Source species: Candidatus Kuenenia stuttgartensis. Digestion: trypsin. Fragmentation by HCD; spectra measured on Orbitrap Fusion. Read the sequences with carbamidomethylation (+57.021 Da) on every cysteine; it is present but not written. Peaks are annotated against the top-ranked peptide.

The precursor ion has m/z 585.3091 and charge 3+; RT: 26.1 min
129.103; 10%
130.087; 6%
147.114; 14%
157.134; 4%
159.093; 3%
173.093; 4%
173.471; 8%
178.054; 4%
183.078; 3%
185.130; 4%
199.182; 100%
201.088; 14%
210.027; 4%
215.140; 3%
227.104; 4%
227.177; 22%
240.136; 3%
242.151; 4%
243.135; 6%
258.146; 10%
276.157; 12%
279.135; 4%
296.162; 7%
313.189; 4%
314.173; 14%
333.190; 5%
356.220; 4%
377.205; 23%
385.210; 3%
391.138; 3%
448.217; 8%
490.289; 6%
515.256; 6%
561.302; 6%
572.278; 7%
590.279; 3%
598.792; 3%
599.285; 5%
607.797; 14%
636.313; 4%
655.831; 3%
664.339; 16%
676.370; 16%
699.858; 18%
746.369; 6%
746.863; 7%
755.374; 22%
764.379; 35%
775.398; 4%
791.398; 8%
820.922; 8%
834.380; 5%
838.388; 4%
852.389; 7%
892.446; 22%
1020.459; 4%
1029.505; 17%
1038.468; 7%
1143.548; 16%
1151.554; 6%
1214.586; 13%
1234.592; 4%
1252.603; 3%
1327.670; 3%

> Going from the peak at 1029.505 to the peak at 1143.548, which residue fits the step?
The gap amounts to 114.043; the matching residue is asparagine (N) at residue mass 114.043.

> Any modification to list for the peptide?
Modifications to report: none.

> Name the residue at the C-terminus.
Residue: lysine (K).

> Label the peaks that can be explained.
199.182 (a2) | 764.379 (y13++) | 377.205 (y3) | 227.177 (b2) | 755.374 (y13-H2O++) | 892.446 (y7) | 699.858 (y12++) | 1029.505 (y8) | 664.339 (y11++) | 676.370 (y5) | 1143.548 (y9) | 201.088 (int. EA) | 607.797 (y10++) | 147.114 (y1) | 314.173 (int. IEA) | 1214.586 (y10) | 276.157 (y2) | 129.103 (y1-H2O) | 258.146 (y2-H2O) | 791.398 (y6) | 820.922 (y14++) | 296.162 (int. IEA-H2O) | 572.278 (y9++) | 243.135 (int. IE) | 130.087 (y1-NH3) | 515.256 (y8++) | 490.289 (y4) | 599.285 (y10-NH3++) | 173.093 (int. EA-CO) | 157.134 (int. AL-CO) | 356.220 (b3) | 185.130 (int. AL) | 215.140 (int. LT) | 385.210 (int. EALA) | 159.093 (imm(W)) | 598.792 (y10-H2O++) | 1327.670 (y11) | 183.078 (int. EA-H2O) | 655.831 (y11-NH3++)

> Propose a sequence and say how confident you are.
* LIEALANHTDWLTEK (prob. 99%)

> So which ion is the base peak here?
For m/z 199.182, the assignment is a2: the first 2 residues (LI), charge 1+, minus CO.